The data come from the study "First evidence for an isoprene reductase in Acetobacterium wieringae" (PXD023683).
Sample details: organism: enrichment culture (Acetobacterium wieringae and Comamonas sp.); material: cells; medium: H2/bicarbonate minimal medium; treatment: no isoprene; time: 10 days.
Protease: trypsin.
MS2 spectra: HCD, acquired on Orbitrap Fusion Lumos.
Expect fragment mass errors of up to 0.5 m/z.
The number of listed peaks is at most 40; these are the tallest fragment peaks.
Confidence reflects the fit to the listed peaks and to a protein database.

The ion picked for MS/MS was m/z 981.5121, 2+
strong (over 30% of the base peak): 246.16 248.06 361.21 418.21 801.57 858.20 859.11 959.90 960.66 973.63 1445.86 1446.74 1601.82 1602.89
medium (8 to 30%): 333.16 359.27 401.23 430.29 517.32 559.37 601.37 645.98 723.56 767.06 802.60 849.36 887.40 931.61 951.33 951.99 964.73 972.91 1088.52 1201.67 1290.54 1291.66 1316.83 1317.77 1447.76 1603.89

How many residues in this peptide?
Its length is 18 residues.

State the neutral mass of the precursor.
1961.010 Da [(m/z − 1.00728) × 2].

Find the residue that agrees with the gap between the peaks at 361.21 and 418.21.
Spacing 57.00 -> glycine (G), residue mass 57.02.

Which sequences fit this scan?
(carb)-GFIGVEDNKTDAIEALVK
Certainty: highly likely, 85%
Close rivals: something else (less likely, 15%)

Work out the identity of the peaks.
418.21 = b4; 248.06 = b2; 1601.82 = y15; 801.57 = y15(2+); 1602.89 = y15 iso1; 361.21 = b3; 858.20 = y16(2+); 1445.86 = y13; 1446.74 = y13 iso1; 246.16 = y2; 645.98 = b12(2+); 723.56 = y13(2+); 1317.77 = y12 iso1; 359.27 = y3; 1316.83 = y12; 1201.67 = y11; 559.37 = y5; 430.29 = y4; 333.16 = a3; 767.06 = b14(2+); 1290.54 = b12; 517.32 = b5; 401.23 = b4-NH3; 601.37 = y11(2+); 931.61 = y17(2+)